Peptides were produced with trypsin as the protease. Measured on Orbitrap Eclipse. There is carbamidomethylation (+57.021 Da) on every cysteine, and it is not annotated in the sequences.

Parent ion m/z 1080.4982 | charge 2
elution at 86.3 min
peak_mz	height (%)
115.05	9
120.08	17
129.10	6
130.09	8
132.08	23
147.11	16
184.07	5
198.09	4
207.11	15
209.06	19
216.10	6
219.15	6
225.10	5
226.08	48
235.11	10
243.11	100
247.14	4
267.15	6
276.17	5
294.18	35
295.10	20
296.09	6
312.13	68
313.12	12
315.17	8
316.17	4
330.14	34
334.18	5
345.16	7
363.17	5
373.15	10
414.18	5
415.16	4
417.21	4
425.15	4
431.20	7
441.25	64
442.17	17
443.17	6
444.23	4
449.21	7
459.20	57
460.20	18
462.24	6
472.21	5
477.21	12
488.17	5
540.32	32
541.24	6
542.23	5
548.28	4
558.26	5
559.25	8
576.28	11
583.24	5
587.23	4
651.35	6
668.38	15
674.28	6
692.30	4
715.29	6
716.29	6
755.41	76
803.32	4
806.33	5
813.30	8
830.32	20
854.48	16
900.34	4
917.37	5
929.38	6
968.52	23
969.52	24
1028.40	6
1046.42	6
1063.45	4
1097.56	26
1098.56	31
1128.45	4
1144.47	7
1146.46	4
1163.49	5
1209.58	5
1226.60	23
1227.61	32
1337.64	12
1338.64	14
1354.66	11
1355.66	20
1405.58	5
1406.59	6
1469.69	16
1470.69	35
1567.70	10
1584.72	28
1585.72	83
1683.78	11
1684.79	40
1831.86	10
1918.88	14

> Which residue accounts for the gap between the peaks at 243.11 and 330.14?
With a residue mass of 87.03, serine (S) matches the gap of 87.03.

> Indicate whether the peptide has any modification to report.
No reportable modification.

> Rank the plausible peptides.
* NQSFVDDQEENVSQVFFK - 99%

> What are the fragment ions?
| m/z | ion |
|---|---|
| 243.11 | b2 |
| 755.41 | y6 |
| 312.13 | b3-H2O |
| 441.25 | y3 |
| 459.20 | b4-H2O |
| 226.08 | b2-NH3 |
| 294.18 | y2 |
| 330.14 | b3 |
| 1227.61 | y10 iso1 |
| 540.32 | y4 |
| 1098.56 | y9 iso1 |
| 1584.72 | y13 |
| 1097.56 | y9 |
| 969.52 | y8 iso1 |
| 968.52 | y8 |
| 1226.60 | y10 |
| 120.08 | Imm-F |
| 1469.69 | y12 |
| 147.11 | y1 |
| 854.48 | y7 |
| 668.38 | y5 |
| 207.11 | SF-CO internal |
| 1338.64 | y11-NH3 iso1 |
| 1337.64 | y11-NH3 |
| 477.21 | b4 |
| 313.12 | b3-NH3 |
| 1683.78 | y14 |
| 1354.66 | y11 |
| 576.28 | b5 |
| 1567.70 | y13-NH3 |
| 235.11 | SF internal |
| 315.17 | VSQ internal |
| 130.09 | y1-NH3 |
| 559.25 | b5-NH3 |
| 449.21 | a4 |
| 345.16 | QSF-H2O internal |
| 216.10 | QS internal |
| 651.35 | y5-NH3 |
| 129.10 | y1-H2O |
| 462.24 | QSFV internal |
| 219.15 | FV-CO internal |
| 674.28 | b6-NH3 |
| 1406.59 | b12 iso1 |
| 334.18 | SFV internal |
| 488.17 | DDQE internal |
| 1209.58 | y10-NH3 |
| 225.10 | b2-H2O |
| 276.17 | y2-H2O |
| 558.26 | b5-H2O |
| 917.37 | b8-NH3 |
| 363.17 | QSF internal |
| 806.33 | b7 |
| 1405.58 | b12 |
| 198.09 | QS-H2O internal |
| 247.14 | FV internal |
| 316.17 | SFV-H2O internal |
| 548.28 | a5 |

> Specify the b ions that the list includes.
b2, b3, b4, b5, b7 and b12.